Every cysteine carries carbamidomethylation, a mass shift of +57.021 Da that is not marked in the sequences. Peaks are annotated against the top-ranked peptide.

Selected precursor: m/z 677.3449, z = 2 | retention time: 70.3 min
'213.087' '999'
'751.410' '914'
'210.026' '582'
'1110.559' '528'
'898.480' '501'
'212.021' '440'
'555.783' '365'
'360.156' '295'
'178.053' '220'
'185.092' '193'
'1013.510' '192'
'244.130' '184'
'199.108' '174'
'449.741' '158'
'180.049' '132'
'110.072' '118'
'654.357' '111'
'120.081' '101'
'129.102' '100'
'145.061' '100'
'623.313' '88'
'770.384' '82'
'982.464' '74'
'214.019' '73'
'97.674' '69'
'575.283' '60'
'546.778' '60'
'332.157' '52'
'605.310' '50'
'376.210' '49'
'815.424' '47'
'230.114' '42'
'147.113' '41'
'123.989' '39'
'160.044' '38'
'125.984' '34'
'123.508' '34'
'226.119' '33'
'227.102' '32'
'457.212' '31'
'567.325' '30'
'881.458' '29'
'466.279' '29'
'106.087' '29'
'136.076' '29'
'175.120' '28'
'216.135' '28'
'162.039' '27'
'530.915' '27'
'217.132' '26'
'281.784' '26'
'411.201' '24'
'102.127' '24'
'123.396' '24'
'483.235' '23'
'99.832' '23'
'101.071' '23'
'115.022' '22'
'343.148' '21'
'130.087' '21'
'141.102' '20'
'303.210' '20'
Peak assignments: 120.08 (Imm-F) | 129.10 (y1-H2O) | 130.09 (y1-NH3) | 136.08 (Imm-Y) | 145.06 (b2) | 147.11 (y1) | 185.09 (internal PS) | 213.09 (internal PD) | 216.14 (a3) | 226.12 (b3-H2O) | 244.13 (b3) | 303.21 (y2) | 360.16 (internal PDF) | 376.21 (y6(2+)) | 449.74 (y7(2+)) | 457.21 (internal PDFP) | 466.28 (y3) | 546.78 (y9-H2O(2+)) | 555.78 (y9(2+)) | 567.33 (y4) | 654.36 (y5) | 751.41 (y6) | 881.46 (y7-NH3) | 898.48 (y7) | 1013.51 (y8) | 1110.56 (y9)
Suggested sequence: SGVPDFPSTYRK, 99%
Formula: C61H92N16O19
Calculated monoisotopic mass: 1352.6725 Da
Precursor mass error: +2.1 ppm
Explained intensity: 64%
Bonds covered: 10 of 11
Protein's organism: Leishmania tarentolae

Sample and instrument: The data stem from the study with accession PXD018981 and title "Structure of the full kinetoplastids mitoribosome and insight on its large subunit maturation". Organisms in this study: Leishmania tarentolae and Trypanosoma cruzi cruzi. Proteins were digested with trypsin. Instrument: Q Exactive, HCD.